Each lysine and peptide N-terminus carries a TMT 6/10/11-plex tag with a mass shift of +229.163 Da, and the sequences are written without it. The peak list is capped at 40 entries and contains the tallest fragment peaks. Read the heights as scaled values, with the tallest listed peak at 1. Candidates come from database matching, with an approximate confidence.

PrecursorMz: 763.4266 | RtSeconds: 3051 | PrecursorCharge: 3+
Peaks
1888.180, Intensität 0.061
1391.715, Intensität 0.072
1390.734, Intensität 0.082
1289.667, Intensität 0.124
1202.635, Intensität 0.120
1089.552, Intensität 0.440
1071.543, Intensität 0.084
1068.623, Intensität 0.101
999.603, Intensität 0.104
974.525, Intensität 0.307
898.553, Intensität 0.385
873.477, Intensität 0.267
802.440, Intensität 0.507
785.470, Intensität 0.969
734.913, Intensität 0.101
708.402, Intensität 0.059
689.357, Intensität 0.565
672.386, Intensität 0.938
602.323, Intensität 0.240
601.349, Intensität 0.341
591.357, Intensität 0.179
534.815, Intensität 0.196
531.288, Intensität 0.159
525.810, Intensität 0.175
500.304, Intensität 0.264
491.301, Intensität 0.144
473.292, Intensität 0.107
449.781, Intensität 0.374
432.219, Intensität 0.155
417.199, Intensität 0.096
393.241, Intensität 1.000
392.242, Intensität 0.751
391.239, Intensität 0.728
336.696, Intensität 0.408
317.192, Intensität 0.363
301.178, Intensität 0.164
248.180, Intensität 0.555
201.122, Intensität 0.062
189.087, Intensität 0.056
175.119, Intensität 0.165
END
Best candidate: TAAQALITSLDTALSAVDAAR (90%)
PTMs: only the fixed ones; Elemental formula: C95[13C]4H171N26[15N]O34; Calculated monoisotopic mass: 2287.2586 Da; Error: -0.3 ppm; Matched intensity: 56%; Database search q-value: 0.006
Marked peaks:
175.119	y1
189.087	internal-TS
201.122	internal-SL
317.192	y3
417.199	internal-TSLD
432.219	y4
473.292	b3
531.288	y5
601.349	b4
602.323	y6
672.386	b5
689.357	y7
785.470	b6
802.440	y8
873.477	y9
898.553	b7
974.525	y10
999.603	b8
1068.623	b9-H2O
1071.543	y11-H2O
1089.552	y11
1202.635	y12
1289.667	y13

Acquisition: The enzyme used for digestion was trypsin. Fragmentation = HCD.